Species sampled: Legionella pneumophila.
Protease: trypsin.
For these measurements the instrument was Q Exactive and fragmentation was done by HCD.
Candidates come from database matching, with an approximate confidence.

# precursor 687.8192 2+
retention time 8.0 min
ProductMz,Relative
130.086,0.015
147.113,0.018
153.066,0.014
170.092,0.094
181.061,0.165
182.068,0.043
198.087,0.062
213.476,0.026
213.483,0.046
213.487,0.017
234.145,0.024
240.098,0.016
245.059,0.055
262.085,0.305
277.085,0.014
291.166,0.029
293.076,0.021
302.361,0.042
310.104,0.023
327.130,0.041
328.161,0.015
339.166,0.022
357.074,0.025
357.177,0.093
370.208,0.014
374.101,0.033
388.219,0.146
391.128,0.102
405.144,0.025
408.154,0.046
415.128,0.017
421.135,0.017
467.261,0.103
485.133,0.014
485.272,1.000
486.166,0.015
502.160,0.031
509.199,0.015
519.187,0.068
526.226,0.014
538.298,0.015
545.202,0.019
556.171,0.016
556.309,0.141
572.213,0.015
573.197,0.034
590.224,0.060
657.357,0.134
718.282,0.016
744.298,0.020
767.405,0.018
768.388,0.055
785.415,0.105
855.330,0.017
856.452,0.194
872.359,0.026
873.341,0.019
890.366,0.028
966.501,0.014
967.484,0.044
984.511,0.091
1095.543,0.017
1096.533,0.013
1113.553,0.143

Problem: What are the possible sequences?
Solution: NM(+15.99)EQAQTAPPGSK
P(correct): 99%

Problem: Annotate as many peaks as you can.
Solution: 130.086 is y1-17, 147.113 is y1, 198.087 is b2-64, 234.145 is y2, 245.059 is b2-17, 262.085 is b2, 277.085 is int. M(+15.99)E, 291.166 is y3, 327.130 is b3-64, 328.161 is int. QAQ, 339.166 is int. PPGS, 370.208 is y4-18, 374.101 is b3-17, 388.219 is y4, 391.128 is b3, 405.144 is int. M(+15.99)EQ, 467.261 is y5-18, 485.272 is y5, 502.160 is b4-17, 519.187 is b4, 526.226 is b5-64, 538.298 is y6-18, 556.309 is y6, 572.213 is b5-18, 573.197 is b5-17, 590.224 is b5, 657.357 is y7, 718.282 is b6, 767.405 is y8-18, 768.388 is y8-17, 785.415 is y8, 856.452 is y9, 872.359 is b8-18, 873.341 is b8-17, 890.366 is b8, 966.501 is y10-18, 967.484 is y10-17, 984.511 is y10, 1095.543 is y11-18, 1096.533 is y11-17, 1113.553 is y11

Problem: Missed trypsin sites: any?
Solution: No missed cleavages.

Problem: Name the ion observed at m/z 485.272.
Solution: At m/z 485.272: y5, corresponding to the last 5 residues (PPGSK), charge 1+.

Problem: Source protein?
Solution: Type II protein secretion LspD (JBJ86_02065, A0AAN5SZM8), residues 121 to 133; it is shared, with other genes numbering 2.